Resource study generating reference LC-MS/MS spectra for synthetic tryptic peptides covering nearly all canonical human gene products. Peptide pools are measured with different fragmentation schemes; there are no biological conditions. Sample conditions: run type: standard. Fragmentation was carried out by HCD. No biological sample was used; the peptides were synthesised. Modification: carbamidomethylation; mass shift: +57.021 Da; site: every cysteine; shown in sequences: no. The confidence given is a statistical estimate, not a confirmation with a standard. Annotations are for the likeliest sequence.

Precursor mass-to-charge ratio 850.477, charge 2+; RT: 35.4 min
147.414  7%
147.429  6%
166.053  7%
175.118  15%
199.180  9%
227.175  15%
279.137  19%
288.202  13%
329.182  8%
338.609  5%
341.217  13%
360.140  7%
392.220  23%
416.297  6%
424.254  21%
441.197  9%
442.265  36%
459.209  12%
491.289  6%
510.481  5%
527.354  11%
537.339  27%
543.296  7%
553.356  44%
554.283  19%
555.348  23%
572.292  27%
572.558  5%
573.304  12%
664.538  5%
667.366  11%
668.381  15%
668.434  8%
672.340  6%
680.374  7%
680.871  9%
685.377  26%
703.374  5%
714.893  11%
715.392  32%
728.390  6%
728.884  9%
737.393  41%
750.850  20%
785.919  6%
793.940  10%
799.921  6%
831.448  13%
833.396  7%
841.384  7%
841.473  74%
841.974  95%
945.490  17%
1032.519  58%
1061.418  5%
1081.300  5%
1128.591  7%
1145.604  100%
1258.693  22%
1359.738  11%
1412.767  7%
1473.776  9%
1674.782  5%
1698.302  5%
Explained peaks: 175.12 -> y1+; 199.18 -> a2+; 227.18 -> b2+; 288.20 -> y2+; 329.18 -> internal LNT; 341.22 -> b3+; 416.30 -> y3+; 424.25 -> b4-H2O+; 442.27 -> b4+; 527.35 -> a5+; 537.34 -> b5-H2O+; 553.36 -> y4+; 555.35 -> b5+; 573.30 -> y9++; 668.38 -> y5+; 668.43 -> b6+; 680.37 -> y11++; 680.87 -> y11++ 13C; 728.39 -> y12-H2O++; 728.88 -> y12-NH3++; 737.39 -> y12++; 793.94 -> y13++; 831.45 -> y6+; 841.47 -> prec-H2O++; 841.97 -> prec-H2O++ 13C; 945.49 -> y7+; 1032.52 -> y8+; 1145.60 -> y9+; 1258.69 -> y10+; 1359.74 -> y11+; 1473.78 -> y12+
Peptide call: ILNTILSNYDHKLR (confidence 99%)
Calculated mass: 1698.9417 Da
Matched intensity: 69%
Bonds covered: 13 of 13
Observed mass: 1698.939 Da
Stretches of unproven order: none